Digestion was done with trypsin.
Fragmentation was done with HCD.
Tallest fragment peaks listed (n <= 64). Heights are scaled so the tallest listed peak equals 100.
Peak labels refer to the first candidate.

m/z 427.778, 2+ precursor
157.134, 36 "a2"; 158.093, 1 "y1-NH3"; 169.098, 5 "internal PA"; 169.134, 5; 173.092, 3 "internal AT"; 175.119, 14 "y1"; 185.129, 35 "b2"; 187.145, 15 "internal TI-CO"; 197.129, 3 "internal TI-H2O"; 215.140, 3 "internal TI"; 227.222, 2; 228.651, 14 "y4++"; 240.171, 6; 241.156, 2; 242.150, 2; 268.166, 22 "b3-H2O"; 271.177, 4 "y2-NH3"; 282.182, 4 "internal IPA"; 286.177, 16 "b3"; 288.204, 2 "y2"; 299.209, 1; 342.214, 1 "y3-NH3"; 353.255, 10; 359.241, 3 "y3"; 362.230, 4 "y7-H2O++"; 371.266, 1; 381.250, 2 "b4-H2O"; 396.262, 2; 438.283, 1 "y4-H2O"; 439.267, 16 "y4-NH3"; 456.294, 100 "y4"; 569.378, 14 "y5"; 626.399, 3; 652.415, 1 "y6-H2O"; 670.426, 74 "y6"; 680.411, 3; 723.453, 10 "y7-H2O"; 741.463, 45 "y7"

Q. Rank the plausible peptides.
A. IATIPALR - confident

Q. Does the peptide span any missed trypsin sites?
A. No site was missed.

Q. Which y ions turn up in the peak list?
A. y1, y2, y3, y4, y5, y6 and y7.